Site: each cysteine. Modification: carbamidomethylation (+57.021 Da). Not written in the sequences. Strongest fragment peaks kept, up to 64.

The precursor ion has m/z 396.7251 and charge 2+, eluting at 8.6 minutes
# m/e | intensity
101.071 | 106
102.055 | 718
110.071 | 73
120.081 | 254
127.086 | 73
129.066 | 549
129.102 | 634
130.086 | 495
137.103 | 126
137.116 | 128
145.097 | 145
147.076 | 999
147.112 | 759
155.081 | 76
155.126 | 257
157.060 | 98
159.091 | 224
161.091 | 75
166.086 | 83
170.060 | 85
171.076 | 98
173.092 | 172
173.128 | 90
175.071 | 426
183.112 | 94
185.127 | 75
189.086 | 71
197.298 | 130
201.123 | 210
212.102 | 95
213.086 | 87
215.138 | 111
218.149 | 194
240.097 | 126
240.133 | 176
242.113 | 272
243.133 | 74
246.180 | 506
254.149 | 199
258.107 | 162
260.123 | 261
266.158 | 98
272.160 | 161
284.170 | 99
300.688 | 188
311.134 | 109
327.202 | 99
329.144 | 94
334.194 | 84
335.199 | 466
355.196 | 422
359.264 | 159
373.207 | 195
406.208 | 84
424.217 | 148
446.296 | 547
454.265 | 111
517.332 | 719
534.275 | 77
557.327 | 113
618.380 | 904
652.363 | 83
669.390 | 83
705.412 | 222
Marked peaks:
147.112 → y1 +K
246.180 → y2 +V
359.264 → y3 +L
446.296 → y4 +S
517.332 → y5 +A
618.380 → y6 +T
705.412 → y7 +S
175.071 → b2 +SS
129.102 → y1-H2O
130.086 → y1-NH3
215.138 → y4-NH3(2+)
300.688 → y6-H2O(2+)
157.060 → b2-H2O
258.107 → b3-H2O
329.144 → b4-H2O
147.076 → a2
145.097 → internal TA-CO
155.081 → internal TA-H2O
161.091 → internal ST-CO
171.076 → internal ST-H2O
173.092 → internal TA
173.128 → internal SL-CO
183.112 → internal SL-H2O
189.086 → internal ST
201.123 → internal SL
242.113 → internal STA-H2O
254.149 → internal ASL-H2O
260.123 → internal STA
272.160 → internal ASL
373.207 → internal TASL
Assignment: SSTASLVK (0.99)
Formula: C33H61N9O13; Precursor mass error: -4.1 ppm; Cleavages seen: 7 of 7; Organism: Homo sapiens; Precursor neutral mass: 791.436 Da; Residues whose order the peaks leave open: none

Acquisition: Species of origin: Homo sapiens. Sample details: strain: HEK293; material: cells; extract: total proteome; method: SILAC labelling; fraction: 05. Peptides were produced with trypsin as the protease. Precursors were fragmented using HCD.